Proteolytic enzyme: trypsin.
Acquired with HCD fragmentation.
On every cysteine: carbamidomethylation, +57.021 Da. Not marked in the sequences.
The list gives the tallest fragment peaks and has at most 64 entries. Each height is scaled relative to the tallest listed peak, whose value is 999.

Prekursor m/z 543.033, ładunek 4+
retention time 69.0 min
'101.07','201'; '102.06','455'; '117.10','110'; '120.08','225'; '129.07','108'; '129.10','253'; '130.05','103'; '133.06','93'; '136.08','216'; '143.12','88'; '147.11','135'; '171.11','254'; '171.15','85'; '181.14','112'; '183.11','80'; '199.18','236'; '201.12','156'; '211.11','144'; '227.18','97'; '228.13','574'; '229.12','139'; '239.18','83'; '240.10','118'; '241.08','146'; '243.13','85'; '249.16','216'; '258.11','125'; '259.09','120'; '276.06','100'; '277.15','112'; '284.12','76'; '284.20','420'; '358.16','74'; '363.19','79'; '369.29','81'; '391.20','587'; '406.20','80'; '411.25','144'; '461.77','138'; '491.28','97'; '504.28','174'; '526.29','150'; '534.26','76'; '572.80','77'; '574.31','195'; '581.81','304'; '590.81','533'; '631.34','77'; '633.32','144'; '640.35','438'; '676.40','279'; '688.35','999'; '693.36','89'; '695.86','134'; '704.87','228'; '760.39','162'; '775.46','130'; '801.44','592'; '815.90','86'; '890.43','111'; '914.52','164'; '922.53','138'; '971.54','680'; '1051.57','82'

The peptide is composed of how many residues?
18 residues long.

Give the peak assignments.
147.11 (y_1); 363.19 (y_3); 491.28 (y_4); 676.40 (y_6); 775.46 (y_7); 922.53 (y_8); 461.77 (y_8^2); 1051.57 (y_9); 526.29 (y_9^2); 590.81 (y_10^2); 640.35 (y_11^2); 704.87 (y_12^2); 228.13 (b_2); 391.20 (b_3); 504.28 (b_4); 633.32 (b_5); 890.43 (b_7); 129.10 (y_1-18); 581.81 (y_10-18^2); 631.34 (y_11-18^2); 695.86 (y_12-18^2); 760.39 (y_13-17^2); 211.11 (b_2-17); 201.12 (internal EV-28); 229.12 (internal EV); 240.10 (internal EQ-18); 241.08 (internal EE-18); 243.13 (internal LE); 249.16 (internal YL-28); 258.11 (internal EQ); 259.09 (internal EE); 277.15 (internal YL); 358.16 (internal EVE); 406.20 (internal YLE); 534.26 (internal QYLE); 101.07 (Imm-Q); 102.06 (Imm-E); 120.08 (Imm-F); 136.08 (Imm-Y)

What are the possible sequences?
VQYLEQEVEEFVGKKTDK
Confidence in the match: near certain

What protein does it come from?
BAG family molecular chaperone regulator 4 (BAG4, O95429), residues 390 to 407.